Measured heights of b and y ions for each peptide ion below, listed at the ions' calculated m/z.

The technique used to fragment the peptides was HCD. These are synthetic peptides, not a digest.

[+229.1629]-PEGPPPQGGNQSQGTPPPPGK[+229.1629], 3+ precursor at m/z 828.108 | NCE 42
265.679	24	y3 2+
314.205	54	y4 2+
362.731	30	y5 2+
376.276	12	y1
411.258	17	y6 2+
433.297	18	y2
456.266	26	b2
513.287	50	b3
530.350	72	y3
610.340	28	b4
627.403	100	y4
707.393	4	b5
724.456	38	y5
821.508	25	y6
932.504	18	b7
989.525	6	b8
1046.547	4	b9
1160.590	6	b10
1288.648	2	b11

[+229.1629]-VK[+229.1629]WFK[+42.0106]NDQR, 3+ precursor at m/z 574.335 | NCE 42
175.119	21	y1
303.178	100	y2
329.239	10	b1
343.752	11	b2 2+
436.792	6	b3 2+
510.326	6	b4 2+
532.247	1	y4
595.379	4	b5 2+
652.400	3	b6 2+
686.497	1	b2
696.883	2	y8 2+
702.353	2	y5
709.913	8	b7 2+
849.421	2	y6
1035.501	2	y7

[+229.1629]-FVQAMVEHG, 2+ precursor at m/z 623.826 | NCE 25
213.098	100	y2
342.141	23	y3
377.239	9	b1
441.209	7	y4
476.307	10	b2
586.310	28	b8 2+
604.366	15	b3

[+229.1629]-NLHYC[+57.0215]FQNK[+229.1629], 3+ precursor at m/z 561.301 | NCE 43
297.682	48	b3 2+
344.213	61	b1
376.276	24	y1
379.213	9	b4 2+
457.297	100	b2
459.229	7	b5 2+
490.319	28	y2
594.356	45	b3
618.377	12	y3
757.419	4	b4
765.446	8	y4
925.476	3	y5